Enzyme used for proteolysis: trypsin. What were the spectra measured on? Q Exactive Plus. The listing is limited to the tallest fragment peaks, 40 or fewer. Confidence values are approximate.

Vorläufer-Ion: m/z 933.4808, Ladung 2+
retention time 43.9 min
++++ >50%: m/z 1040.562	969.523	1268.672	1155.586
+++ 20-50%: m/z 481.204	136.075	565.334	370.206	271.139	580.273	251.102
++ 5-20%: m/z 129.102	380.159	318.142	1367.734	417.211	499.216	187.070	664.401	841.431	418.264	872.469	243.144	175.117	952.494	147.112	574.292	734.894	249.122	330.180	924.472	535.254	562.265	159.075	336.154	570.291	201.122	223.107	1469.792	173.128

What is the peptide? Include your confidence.
YSFTVIDAPGHRDFIK 99%

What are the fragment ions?
y1 at 147.11, y7 at 872.47, y8 at 969.52, y9 at 1040.56, y10 at 1155.59, y11 at 1268.67, y12 at 1367.73, y13 2+ at 734.89, b2 at 251.10, b4 at 499.22, y1-H2O at 129.10, y8-NH3 at 952.49, b3-H2O at 380.16, b4-H2O at 481.20, b5-H2O at 580.27, a2 at 223.11, p-H2O 2+ at 924.47, internal DA-CO at 159.08, internal TV-CO at 173.13, internal DA at 187.07, internal TV at 201.12, internal FT at 249.12, internal SFT-H2O at 318.14, internal SFT at 336.15, imm(Y) at 136.08

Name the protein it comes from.
Elongation factor 1 alpha (Q5EUA2), residues 67 to 82.